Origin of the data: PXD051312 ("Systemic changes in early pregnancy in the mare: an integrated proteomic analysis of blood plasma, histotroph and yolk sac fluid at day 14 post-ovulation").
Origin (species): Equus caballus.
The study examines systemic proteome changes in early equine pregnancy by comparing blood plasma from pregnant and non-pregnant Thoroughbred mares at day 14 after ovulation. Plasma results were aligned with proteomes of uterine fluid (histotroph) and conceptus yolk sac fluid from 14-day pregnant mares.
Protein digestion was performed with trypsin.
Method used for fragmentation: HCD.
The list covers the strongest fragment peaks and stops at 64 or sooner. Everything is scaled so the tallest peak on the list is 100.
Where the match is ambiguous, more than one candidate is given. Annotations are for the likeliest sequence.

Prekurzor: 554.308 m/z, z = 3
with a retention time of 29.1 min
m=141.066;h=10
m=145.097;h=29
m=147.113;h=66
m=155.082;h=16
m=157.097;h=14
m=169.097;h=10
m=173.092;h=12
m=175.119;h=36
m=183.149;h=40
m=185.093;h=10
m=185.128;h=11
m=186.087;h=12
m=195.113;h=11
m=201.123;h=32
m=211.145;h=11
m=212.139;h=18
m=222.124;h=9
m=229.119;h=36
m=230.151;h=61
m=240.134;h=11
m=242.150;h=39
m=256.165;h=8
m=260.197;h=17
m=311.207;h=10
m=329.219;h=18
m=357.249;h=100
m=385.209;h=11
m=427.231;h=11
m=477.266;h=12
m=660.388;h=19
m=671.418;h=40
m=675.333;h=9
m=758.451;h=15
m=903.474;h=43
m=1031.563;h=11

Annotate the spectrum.
145.097: int(AT-CO); 147.113: y1; 155.082: int(AT-H2O); 173.092: int(AT); 183.149: int(PL-CO); 201.123: int(VE-CO); 211.145: int(PL); 212.139: b2-H2O; 229.119: int(VE); 230.151: b2; 260.197: y2; 311.207: b3-H2O; 329.219: b3; 357.249: y3; 660.388: y6; 758.451: b7; 903.474: y8; 1031.563: y9

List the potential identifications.
TKVEATKNETTTPLK - 0.99

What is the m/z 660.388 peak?
m/z: 660.388 | Ion: y6 | Description: the last 6 residues (TTTPLK), charge 1+

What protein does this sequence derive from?
Bifunctional glutamate/proline--tRNA ligase (EPRS1, A0A3Q2LSB2), residues 726 to 740 (other genes whose proteins hold it: 1).

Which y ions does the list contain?
y1, y2, y3, y6, y8 and y9.